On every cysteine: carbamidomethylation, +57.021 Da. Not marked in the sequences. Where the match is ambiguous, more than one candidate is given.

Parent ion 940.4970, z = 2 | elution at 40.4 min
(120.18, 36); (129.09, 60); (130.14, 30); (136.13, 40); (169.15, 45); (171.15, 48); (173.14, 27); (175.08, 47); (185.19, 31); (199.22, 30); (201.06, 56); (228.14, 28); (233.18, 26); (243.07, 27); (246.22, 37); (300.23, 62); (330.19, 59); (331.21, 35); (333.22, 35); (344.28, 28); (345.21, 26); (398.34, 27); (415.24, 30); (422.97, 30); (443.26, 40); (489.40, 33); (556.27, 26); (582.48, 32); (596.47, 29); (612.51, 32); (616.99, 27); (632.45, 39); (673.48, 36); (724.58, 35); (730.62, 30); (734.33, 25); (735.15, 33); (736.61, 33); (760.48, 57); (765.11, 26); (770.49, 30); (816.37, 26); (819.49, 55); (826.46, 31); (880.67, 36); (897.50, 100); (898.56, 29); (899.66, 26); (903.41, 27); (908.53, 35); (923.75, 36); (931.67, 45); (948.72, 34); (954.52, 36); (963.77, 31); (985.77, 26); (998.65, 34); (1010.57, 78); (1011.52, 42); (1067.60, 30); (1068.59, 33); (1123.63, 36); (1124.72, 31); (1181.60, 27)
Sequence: IEGITNEIIHSALNEAR
Estimated confidence: near certain, 99%
Molecular formula: C80H134N24O28; Error: -0.3 ppm; Share of listed intensity explained: 33%; Precursor neutral mass: 1878.979 Da
Marked peaks: {"897.50": "y8", "1010.57": "y9", "300.23": "b3", "760.48": "y7", "819.49": "y15²⁺", "175.08": "y1", "931.67": "p-H2O²⁺", "1011.52": "y9 iso1", "246.22": "y2", "673.48": "y6", "1123.63": "y10", "489.40": "y4", "1124.72": "y10 iso1", "898.56": "y8 iso1", "228.14": "y2-H2O", "243.07": "b2", "734.33": "y13²⁺"}

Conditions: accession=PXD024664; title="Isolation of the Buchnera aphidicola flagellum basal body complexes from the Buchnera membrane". The specimen is from Buchnera aphidicola str. APS (Acyrthosiphon pisum). The sample: strain: APS (symbiont of Acyrthosiphon pisum); material: Buchnera cells isolated from pea aphids; host: Acyrthosiphon pisum line LSR1, 4th instar. Proteolytic enzyme: trypsin. Note that the instrument was Orbitrap Fusion. Low-resolution MS/MS; allow 0.5 m/z on fragment masses.